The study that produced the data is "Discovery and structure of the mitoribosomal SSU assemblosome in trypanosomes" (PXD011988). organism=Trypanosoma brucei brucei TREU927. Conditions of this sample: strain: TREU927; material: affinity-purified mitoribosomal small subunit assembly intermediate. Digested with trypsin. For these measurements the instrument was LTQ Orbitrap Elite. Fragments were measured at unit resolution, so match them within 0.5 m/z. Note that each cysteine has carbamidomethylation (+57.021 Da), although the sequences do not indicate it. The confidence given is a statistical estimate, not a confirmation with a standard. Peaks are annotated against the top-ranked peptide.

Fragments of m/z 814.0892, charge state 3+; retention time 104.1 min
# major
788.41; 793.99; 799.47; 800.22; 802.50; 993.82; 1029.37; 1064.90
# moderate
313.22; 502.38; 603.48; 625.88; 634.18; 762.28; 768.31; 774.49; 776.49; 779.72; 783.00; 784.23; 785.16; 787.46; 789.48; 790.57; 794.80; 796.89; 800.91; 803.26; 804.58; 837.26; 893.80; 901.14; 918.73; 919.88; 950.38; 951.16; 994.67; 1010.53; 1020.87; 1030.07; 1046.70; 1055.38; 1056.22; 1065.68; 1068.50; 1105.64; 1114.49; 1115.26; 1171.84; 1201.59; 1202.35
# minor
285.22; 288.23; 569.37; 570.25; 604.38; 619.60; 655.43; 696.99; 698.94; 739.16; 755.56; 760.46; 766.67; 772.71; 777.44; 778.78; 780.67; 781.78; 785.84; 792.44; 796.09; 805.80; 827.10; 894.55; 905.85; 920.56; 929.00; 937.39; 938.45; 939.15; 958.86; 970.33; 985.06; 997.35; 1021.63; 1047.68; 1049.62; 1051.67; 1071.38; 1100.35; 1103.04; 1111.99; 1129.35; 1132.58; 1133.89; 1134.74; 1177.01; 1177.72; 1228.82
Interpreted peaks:
  285.22 a3
  288.23 y2
  313.22 b3
  502.38 y4
  603.48 y5
  604.38 y5 13C
  655.43 b7
  762.28 b14++
  837.26 y13++
  893.80 y14++
  918.73 y7
  950.38 y15++
  993.82 y16++
  1029.37 y17++
  1046.70 y8
  1047.68 y8 13C
  1064.90 y18++
  1114.49 y19++
Rank 1: VNVAASLLDNFVEQEWTTILR + a sodium ion in place of a proton (+21.982 Da) (site open) - 90%
From protein: Mitochondrial SSU ribosomal protein (Tb11.02.0130, Q386Q7)
Precursor neutral mass: 2439.246 Da